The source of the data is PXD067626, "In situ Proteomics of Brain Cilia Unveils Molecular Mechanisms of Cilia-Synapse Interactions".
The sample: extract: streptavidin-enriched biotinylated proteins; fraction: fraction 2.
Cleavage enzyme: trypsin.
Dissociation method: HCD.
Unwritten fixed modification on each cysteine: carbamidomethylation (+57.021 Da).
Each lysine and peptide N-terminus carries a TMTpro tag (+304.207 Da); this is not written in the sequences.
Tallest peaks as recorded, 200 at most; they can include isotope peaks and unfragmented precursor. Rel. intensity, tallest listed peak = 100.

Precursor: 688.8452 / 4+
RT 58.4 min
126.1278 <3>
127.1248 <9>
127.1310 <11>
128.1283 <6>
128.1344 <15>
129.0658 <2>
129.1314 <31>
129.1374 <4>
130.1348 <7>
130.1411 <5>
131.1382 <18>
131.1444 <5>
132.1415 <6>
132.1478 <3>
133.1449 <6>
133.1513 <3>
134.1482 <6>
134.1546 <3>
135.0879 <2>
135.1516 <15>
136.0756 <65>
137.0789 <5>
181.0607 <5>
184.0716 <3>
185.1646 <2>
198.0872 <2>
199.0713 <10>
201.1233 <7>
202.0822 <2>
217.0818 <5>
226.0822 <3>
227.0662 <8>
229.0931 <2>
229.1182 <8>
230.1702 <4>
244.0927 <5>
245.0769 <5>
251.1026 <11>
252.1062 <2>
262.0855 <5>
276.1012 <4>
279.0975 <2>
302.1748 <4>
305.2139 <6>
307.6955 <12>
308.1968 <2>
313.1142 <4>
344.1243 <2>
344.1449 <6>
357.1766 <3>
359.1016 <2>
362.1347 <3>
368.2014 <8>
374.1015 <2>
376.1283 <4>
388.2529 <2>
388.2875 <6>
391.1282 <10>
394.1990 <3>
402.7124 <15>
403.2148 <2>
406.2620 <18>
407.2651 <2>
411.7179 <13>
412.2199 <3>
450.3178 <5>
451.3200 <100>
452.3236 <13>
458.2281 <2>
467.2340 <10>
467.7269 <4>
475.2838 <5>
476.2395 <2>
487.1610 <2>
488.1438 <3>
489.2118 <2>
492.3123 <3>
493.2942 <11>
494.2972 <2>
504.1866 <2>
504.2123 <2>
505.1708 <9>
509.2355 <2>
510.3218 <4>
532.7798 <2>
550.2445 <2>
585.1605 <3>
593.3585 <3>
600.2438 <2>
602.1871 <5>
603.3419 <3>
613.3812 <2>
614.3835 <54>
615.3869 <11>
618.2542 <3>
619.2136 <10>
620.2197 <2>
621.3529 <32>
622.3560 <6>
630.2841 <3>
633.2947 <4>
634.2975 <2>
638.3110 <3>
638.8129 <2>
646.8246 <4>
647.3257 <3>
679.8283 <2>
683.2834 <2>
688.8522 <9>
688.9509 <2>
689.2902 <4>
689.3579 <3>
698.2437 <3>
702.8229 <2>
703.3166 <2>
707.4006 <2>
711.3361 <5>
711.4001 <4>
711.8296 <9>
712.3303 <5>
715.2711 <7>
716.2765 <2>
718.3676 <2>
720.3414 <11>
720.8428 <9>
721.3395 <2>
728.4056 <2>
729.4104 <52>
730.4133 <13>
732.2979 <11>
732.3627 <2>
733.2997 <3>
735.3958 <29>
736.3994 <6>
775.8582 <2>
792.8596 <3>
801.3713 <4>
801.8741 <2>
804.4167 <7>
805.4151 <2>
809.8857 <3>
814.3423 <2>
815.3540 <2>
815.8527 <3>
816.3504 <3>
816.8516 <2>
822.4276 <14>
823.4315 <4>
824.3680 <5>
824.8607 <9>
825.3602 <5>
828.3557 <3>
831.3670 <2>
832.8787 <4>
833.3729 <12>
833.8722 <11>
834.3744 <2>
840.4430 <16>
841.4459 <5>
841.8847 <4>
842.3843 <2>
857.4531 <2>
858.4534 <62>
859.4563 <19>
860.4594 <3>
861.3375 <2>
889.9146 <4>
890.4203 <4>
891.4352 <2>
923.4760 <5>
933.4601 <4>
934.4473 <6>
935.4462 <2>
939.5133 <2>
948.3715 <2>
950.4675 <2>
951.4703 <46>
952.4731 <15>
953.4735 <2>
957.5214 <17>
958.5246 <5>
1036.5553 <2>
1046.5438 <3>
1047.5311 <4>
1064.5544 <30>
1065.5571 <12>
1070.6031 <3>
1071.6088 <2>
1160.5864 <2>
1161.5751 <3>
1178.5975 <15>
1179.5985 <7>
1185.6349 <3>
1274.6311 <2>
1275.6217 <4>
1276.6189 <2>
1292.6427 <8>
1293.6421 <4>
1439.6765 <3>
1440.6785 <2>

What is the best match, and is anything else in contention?
  TSQNSELNNM[+15.9949]QDLVEDYK | very strong

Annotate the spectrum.
126.13 reporter ion | 127.12 reporter ion | 127.13 reporter ion | 128.13 reporter ion | 128.13 reporter ion | 129.13 reporter ion | 129.14 reporter ion | 130.13 reporter ion | 130.14 reporter ion | 131.14 reporter ion | 131.14 reporter ion | 132.14 reporter ion | 132.15 reporter ion | 133.14 reporter ion | 133.15 reporter ion | 134.15 reporter ion | 134.15 reporter ion | 135.15 reporter ion | 136.08 Imm-Y | 137.08 Imm-Y 13C | 184.07 NS-H2O internal | 199.07 SE-H2O internal | 201.12 DL-CO internal | 202.08 NS internal | 217.08 SE internal | 227.07 ED-H2O internal | 229.09 NN internal | 229.12 DL internal | 244.09 QD internal | 245.08 ED internal | 251.10 DY-CO internal | 252.11 DY-CO internal 13C | 262.09 NM[+15.9949] internal | 276.10 M[+15.9949]Q internal | 279.10 DY internal | 305.21 cleaved tag | 307.70 y2 2+ | 308.20 y2 2+ 13C | 344.14 VED internal | 357.18 ELN internal | 376.13 NNM[+15.9949] internal | 391.13 M[+15.9949]QD internal | 406.26 b1 | 407.27 b1 13C | 451.32 y1 | 452.32 y1 13C | 475.28 b2-H2O | 489.21 LNNM[+15.9949] internal | 493.29 b2 | 494.30 b2 13C | 504.19 NNM[+15.9949]Q internal | 504.21 M[+15.9949]QDL internal | 505.17 NM[+15.9949]QD internal | 593.36 a3 | 603.34 b3-H2O | 614.38 y2 | 615.39 y2 13C | 621.35 b3 | 622.36 b3 13C | 707.40 a4 | 711.40 y3-H2O | 718.37 b4-NH3 | 729.41 y3 | 730.41 y3 13C | 735.40 b4 | 736.40 b4 13C | 804.42 b5-H2O | 805.42 b5-H2O 13C | 822.43 b5 | 823.43 b5 13C | 840.44 y4-H2O | 841.45 y4-H2O 13C | 858.45 y4 | 859.46 y4 13C | 860.46 y4 13C2 | 923.48 a6 | 933.46 b6-H2O | 934.45 b6-NH3 | 935.45 b6-NH3 13C | 939.51 y5-H2O | 951.47 b6 | 952.47 b6 13C | 953.47 b6 13C2 | 957.52 y5 | 958.52 y5 13C | 1036.56 a7 | 1046.54 b7-H2O | 1047.53 b7-NH3 | 1064.55 b7 | 1065.56 b7 13C | 1070.60 y6 | 1071.61 y6 13C | 1160.59 b8-H2O | 1161.58 b8-NH3 | 1178.60 b8 | 1179.60 b8 13C | 1185.63 y7 | 1274.63 b9-H2O | 1275.62 b9-NH3 | 1276.62 b9-NH3 13C | 1292.64 b9 | 1293.64 b9 13C | 1439.68 b10 | 1440.68 b10 13C

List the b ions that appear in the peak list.
b1, b2, b3, b4, b5, b6, b7, b8, b9 and b10.

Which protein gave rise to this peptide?
Keratin, type II cytoskeletal 2 epidermal (KRT2, P35908, Homo sapiens), residues 248 to 265.